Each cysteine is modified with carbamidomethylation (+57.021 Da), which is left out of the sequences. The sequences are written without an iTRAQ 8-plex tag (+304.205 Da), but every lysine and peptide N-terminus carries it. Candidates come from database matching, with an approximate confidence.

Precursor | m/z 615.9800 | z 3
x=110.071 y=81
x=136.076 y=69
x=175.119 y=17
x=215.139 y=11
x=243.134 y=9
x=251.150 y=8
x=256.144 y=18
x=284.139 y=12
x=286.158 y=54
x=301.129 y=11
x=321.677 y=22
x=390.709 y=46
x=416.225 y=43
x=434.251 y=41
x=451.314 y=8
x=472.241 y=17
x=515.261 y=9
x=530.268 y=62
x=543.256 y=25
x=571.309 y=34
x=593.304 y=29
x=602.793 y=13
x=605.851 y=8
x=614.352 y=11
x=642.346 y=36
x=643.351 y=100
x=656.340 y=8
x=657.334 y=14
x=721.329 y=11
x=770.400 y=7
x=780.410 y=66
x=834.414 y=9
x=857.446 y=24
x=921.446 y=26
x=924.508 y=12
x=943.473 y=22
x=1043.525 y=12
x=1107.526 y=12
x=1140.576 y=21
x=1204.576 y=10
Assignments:
ion	m/z
y1	175.119
y6	721.329
y7	834.414
y8	921.446
y9	1107.526
y10	1204.576
y10^2+	602.793
b1	434.251
b2	571.309
b2^2+	286.158
b3	642.346
b3^2+	321.677
y6-CH4SO	657.334
y8-CH4SO	857.446
y9-CH4SO	1043.525
y10-CH4SO	1140.576
a3	614.352
Imm-H	110.071
Shortlist:
- EHAPWSINDM(+15.99)GIR	confident, 99%
Mods: oxidation on M10 | Molecular formula: C73[13C]7H124N23[15N]O24S | Calculated monoisotopic mass: 1844.9146 Da | Error: +1.9 ppm | Backbone bonds with an ion: 8 of 12 | Protein: 3-isopropylmalate dehydratase (PTTT1_LOCUS3400, A0A8J9RZE3) | Organism: Phaeodactylum tricornutum | Order not shown by the fragments: N8-I12

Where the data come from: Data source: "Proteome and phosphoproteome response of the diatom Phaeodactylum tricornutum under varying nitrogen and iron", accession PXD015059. In terms of species, the sample is from Phaeodactylum tricornutum. Recorded for this sample: material: cells. Protease: trypsin. Instrument for these spectra: LTQ Orbitrap Velos.